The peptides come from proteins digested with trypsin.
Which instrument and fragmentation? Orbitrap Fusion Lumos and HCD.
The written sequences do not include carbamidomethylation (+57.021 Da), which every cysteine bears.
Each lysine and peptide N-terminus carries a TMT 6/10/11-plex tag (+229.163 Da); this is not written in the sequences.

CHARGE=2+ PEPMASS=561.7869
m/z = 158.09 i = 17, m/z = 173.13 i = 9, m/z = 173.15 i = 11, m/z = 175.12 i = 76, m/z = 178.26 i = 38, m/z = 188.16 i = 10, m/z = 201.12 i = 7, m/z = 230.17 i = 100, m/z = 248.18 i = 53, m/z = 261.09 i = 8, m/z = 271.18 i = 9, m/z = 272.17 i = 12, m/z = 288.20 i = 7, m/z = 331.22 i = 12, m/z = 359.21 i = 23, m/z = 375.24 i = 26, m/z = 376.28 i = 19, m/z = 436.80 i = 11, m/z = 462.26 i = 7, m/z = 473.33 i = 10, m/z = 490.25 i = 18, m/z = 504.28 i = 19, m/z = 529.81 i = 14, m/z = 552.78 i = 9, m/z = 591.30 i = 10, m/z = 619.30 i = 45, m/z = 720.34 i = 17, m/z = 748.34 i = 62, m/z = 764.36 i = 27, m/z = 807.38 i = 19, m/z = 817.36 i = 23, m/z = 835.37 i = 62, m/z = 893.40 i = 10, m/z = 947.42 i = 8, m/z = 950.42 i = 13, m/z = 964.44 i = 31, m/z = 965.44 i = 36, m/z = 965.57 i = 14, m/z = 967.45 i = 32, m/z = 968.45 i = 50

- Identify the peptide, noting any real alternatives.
  EMEESIR
Match confidence: almost certain, 99%

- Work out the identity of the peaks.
  175.12 = y1, 288.20 = y2, 375.24 = y3, 504.28 = y4, 764.36 = y6, 359.21 = b1, 490.25 = b2, 619.30 = b3, 748.34 = b4, 835.37 = b5, 158.09 = y1-NH3, 271.18 = y2-NH3, 817.36 = b5-H2O, 331.22 = a1, 462.26 = a2, 591.30 = a3, 720.34 = a4, 807.38 = a5, 552.78 = precursor-H2O++, 173.13 = int. SI-CO, 201.12 = int. SI, 261.09 = int. ME, 230.17 = tag ion

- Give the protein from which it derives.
  Glucosidase 2 subunit beta (I79_005851, G3H697), residues 414 to 420; it is shared, with other genes numbering 2.

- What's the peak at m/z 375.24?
  m/z: 375.24 | Ion: y3 | Description: the last 3 residues (SIR), charge 1+

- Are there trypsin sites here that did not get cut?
  None were missed.